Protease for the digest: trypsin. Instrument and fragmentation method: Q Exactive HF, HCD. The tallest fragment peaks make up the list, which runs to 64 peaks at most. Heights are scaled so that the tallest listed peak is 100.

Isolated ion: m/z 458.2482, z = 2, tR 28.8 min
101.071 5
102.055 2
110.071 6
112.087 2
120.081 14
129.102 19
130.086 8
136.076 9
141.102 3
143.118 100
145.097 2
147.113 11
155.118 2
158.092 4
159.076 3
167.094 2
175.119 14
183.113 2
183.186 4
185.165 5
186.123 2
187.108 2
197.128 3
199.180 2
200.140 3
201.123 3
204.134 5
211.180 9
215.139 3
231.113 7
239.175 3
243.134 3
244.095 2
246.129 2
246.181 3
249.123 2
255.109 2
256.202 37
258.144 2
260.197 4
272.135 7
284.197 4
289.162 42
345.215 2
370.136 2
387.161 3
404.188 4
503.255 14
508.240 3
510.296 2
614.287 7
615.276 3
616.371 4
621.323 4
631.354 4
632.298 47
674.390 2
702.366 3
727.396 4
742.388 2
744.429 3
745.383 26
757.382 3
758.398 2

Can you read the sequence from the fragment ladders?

Converting the precursor at m/z 458.2482 (2+) to neutral mass gives 914.482 Da.

y fragments, read from the C-terminus, starting with one water and one proton (19.018):
y1 175.119: +156.101 = R
y2 289.162: +114.043 = N
y3 404.188: +115.026 = D
y4 503.255: +99.067 = V
y5 632.298: +129.043 = E
y6 745.383: +113.085 = L/I
What remains between the final y ion and the whole peptide (MH+)? 170.11 = L/I with the terminal +57.02

Result: (+57.02)-LLEVDNR, 914.482 Da (calculated). The mass differences alone cannot distinguish L from I.

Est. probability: 90%
Fragment annotation:
y1	175.119
y2	289.162
y3	404.188
y4	503.255
y5	632.298
y6	745.383
b2	284.197
y1-NH3	158.092
y2-NH3	272.135
y3-NH3	387.161
y5-H2O	614.287
y5-NH3	615.276
a1	143.118
a2	256.202
LE-CO internal	215.139
LE internal	243.134
immonium E	102.055
immonium R-NH3	112.087